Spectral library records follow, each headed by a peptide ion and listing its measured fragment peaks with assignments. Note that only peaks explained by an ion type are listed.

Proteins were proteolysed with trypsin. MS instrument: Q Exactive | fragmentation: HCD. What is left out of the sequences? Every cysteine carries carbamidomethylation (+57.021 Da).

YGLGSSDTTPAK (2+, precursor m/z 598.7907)
84.081	11	Imm-K-NH3
86.097	92	Imm-L/I
129.102	16	y1-H2O
130.086	7	y1-NH3
136.076	100	Imm-Y
141.102	3	PA-CO internal
143.118	11	GL-CO internal
147.113	17	y1
169.097	7	PA internal
171.113	11	GL internal
193.097	13	a2
199.108	3	TP internal
200.139	3	y2-H2O
201.123	6	y2-NH3
218.150	7	y2
221.092	47	b2
228.134	4	GLG internal
297.192	4	y3-H2O
315.202	53	y3
334.176	3	b3
416.249	6	y4
517.298	8	y5
632.324	4	y6
719.358	8	y7
806.387	11	y8
845.400	5	y9-H2O
863.409	33	y9
1033.515	8	y11
Estimated probability: 90%

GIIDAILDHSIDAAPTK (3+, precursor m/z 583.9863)
129.102	20	y1-H2O
130.086	12	y1-NH3
143.118	100	a2
147.113	21	y1
171.113	32	b2
199.108	10	PT internal
201.123	13	SI internal
229.118	23	ID internal
248.161	11	y2
253.093	9	DH internal
300.155	40	IDA internal
327.202	8	y3-H2O
345.213	60	y3
416.250	11	y4
470.248	9	y9(2+)
487.288	19	y5
527.763	11	y10(2+)
640.847	9	y12(2+)
641.349	10	y12(2+) iso1
676.364	15	y13(2+)
733.877	18	y14(2+)
790.416	9	y15(2+)
790.920	11	y15(2+) iso1
802.430	17	y8
939.489	11	y9
1054.516	9	y10
1167.601	11	y11
Estimated probability: 99%

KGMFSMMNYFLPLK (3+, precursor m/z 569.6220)
120.081	38	Imm-F
129.102	18	y1-H2O
130.086	11	y1-NH3
136.076	54	Imm-Y
147.113	31	y1
183.149	25	LP-CO internal
211.144	20	LP internal
233.165	5	FL-CO internal
246.090	6	MN internal
250.118	7	NY-CO internal
260.197	14	y2
261.159	5	FL internal
278.113	6	NY internal
283.144	6	YF-CO internal
311.138	4	YF internal
317.164	4	b3
339.239	5	y3-H2O
357.249	100	y3
425.182	10	NYF internal
464.233	8	b4
470.334	28	y4
533.254	8	b5-H2O
551.265	19	b5
617.402	19	y5
664.293	8	b6-H2O
682.304	30	b6
780.465	9	y6
813.344	9	b7
877.481	6	y7-NH3
894.509	10	y7
910.363	5	b8-NH3
927.387	8	b8
Estimated probability: 99%

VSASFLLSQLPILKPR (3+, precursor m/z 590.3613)
159.113	21	a2
169.097	28	b2-H2O
175.119	42	y1
187.107	27	b2
272.172	23	y2
362.247	20	y6(2+)
513.351	16	y4
723.487	100	y6
836.571	21	y7
1051.659	35	y9
1164.745	23	y10
Estimated probability: 99%

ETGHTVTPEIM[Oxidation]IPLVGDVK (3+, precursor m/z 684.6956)
147.113	15	y1
183.149	24	IP-CO internal
199.108	8	TP internal
211.144	27	IP internal
227.102	19	PE internal
233.132	13	IM[Oxidation]-CO internal
246.181	33	y2
261.126	13	IM[Oxidation] internal
310.212	8	PLV internal
364.220	13	y7(2+)
418.229	18	y4
482.261	30	PLVGD internal
487.222	12	PEIM[Oxidation] internal
508.215	10	b5-H2O
517.298	22	y5
526.225	9	b5
533.265	8	b10(2+)
581.329	9	PLVGDV internal
607.282	17	b6-H2O
625.294	16	b6
630.381	9	y6
708.330	24	b7-H2O
726.341	23	b7
727.434	100	y7
840.518	18	y8
934.424	10	b9-H2O
952.435	30	b9
987.555	8	y9
1065.520	11	b10
Estimated probability: 99%

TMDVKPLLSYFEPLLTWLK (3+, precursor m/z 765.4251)
159.092	20	Imm-W
183.149	40	PL-CO internal
201.124	8	LS internal
205.100	66	a2
211.144	47	PL internal
223.108	21	SY-CO internal
233.096	23	b2
249.123	10	FE-CO internal
251.102	10	SY internal
260.197	18	y2
277.118	23	FE internal
283.144	17	YF-CO internal
288.135	11	TW internal
311.139	7	YF internal
324.228	36	PLL internal
348.122	30	b3
383.207	7	LTW-H2O internal
401.219	10	LTW internal
419.196	7	a4
425.276	18	PLLT internal
435.776	24	y7(2+)
446.276	29	y3
447.192	9	b4
452.322	10	KPLL internal
547.323	36	y4
660.405	31	y5
870.544	100	y7
898.498	6	b8
967.532	18	b9-H2O
985.534	10	b9
1146.656	10	y9
Estimated probability: 99%